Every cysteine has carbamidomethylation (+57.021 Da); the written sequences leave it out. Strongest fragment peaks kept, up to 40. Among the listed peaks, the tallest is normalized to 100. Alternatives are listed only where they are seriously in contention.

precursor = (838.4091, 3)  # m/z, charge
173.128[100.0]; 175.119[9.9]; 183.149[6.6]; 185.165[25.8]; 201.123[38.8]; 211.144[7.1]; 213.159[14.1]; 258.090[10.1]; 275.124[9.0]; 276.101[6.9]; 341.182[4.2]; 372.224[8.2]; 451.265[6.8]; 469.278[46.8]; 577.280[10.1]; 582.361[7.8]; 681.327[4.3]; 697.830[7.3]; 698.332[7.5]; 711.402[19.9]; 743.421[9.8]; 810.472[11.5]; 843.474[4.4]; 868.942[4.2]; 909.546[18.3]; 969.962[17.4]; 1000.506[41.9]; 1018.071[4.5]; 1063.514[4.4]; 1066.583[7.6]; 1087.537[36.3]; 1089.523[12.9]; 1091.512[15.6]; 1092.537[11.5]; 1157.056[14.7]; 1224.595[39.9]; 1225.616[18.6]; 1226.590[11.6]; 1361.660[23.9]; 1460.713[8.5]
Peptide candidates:
1) TVMGSVSDYIVHHSPCPVLVCR: 99%
Modified residues: only the fixed ones; Explained intensity: 64%; Bond coverage: 11 of 21; Taxon: Dreissena polymorpha; Stretches of unproven order: T1-V2, G4-V6, S7-D8, Y9-I10, P15-C16, P17-C21
Explained peaks:
173.128: a2
175.119: y1
185.165: IV-CO internal
201.123: b2
213.159: IV internal
258.090: PC internal
275.124: HH internal
276.101: MGS internal
681.327: y11^2+
743.421: y6
868.942: y14^2+
969.962: y16^2+
1000.506: y8
1087.537: y9
1091.512: y19^2+
1157.056: y20^2+
1224.595: y10
1361.660: y11
1460.713: y12

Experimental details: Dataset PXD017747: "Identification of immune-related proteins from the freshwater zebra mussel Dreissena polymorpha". The sample is from Dreissena polymorpha. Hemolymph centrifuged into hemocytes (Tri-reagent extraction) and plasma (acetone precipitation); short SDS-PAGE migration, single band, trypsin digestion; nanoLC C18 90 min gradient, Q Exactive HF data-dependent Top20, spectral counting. The proteins were cleaved with trypsin. Instrument: Q Exactive HF.